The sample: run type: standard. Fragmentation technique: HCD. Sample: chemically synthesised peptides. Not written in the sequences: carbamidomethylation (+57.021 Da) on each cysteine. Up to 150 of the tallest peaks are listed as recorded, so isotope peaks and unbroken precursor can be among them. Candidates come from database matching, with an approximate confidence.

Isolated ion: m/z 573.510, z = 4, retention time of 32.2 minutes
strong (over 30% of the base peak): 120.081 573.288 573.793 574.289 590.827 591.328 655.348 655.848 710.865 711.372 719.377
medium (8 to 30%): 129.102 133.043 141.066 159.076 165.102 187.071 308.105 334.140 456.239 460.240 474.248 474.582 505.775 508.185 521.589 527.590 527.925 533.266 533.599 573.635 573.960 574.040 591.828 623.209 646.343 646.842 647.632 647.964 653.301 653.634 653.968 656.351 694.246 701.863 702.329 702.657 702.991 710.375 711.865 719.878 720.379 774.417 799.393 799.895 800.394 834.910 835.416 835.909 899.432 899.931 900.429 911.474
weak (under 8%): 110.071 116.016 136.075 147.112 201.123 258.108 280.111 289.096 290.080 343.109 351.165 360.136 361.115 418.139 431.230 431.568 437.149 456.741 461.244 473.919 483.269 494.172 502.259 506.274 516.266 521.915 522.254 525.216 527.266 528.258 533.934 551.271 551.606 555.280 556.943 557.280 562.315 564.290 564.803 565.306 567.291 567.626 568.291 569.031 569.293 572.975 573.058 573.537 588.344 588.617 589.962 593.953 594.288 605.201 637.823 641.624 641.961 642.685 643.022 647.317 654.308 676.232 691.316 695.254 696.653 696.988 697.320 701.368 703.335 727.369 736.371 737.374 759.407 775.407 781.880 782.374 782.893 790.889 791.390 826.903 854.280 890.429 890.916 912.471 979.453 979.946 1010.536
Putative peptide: GEFCEACQEGIVHWKPSEK
ID confidence: 99%
Calculated mass: 2290.0147 Da
Residues whose order the peaks leave open: G1-E2, W14-K15, P16-E18
Peak labels:
110.071  immonium H
120.081  immonium F
129.102  y1-H2O
133.043  immonium C(cam)
147.112  y1
159.076  a2
187.071  b2
258.108  int(QE)
280.111  int(FC-CO)
289.096  int(CQ)
290.080  int(CE)
308.105  int(FC)
334.140  b3
343.109  int(CEA-H2O)
360.136  int(ACQ)
361.115  int(CEA)
418.139  int(CQE)
437.149  int(EFC)
456.239  y7 2+
456.741  y7 2+ iso1
460.240  y4
461.244  y4 iso1
494.172  b4
505.775  y8 2+
506.274  y8 2+ iso1
508.185  int(FCEA)
533.266  y13 3+
533.599  y13 3+ iso1
533.934  y13 3+ iso2
556.943  y14 3+
557.280  y14 3+ iso1
562.315  y9 2+
590.827  y10 2+
591.328  y10 2+ iso1
591.828  y10 2+ iso2
605.201  b5-H2O
623.209  b5
646.343  y11-H2O 2+
646.842  y11-H2O 2+ iso1
653.301  y16 3+
653.634  y16 3+ iso1
653.968  y16 3+ iso2
654.308  y16 3+ iso3
655.348  y11 2+
655.848  y11 2+ iso1
656.351  y11 2+ iso2
676.232  b6-H2O
694.246  b6
695.254  b6 iso1
702.329  y17 3+
710.375  y12-H2O 2+
710.865  y12-NH3 2+
711.372  y12-NH3 2+ iso1
719.377  y12 2+
719.878  y12 2+ iso1
720.379  y12 2+ iso2
774.417  y6
790.889  y13-NH3 2+
791.390  y13-NH3 2+ iso1
799.393  y13 2+
799.895  y13 2+ iso1
800.394  y13 2+ iso2
834.910  y14 2+
835.416  y14 2+ iso1
854.280  b7
890.429  y15-H2O 2+
890.916  y15-NH3 2+
899.432  y15 2+
899.931  y15 2+ iso1
900.429  y15 2+ iso2
911.474  y7
912.471  y7 iso1
979.453  y16 2+
979.946  y16 2+ iso1
1010.536  y8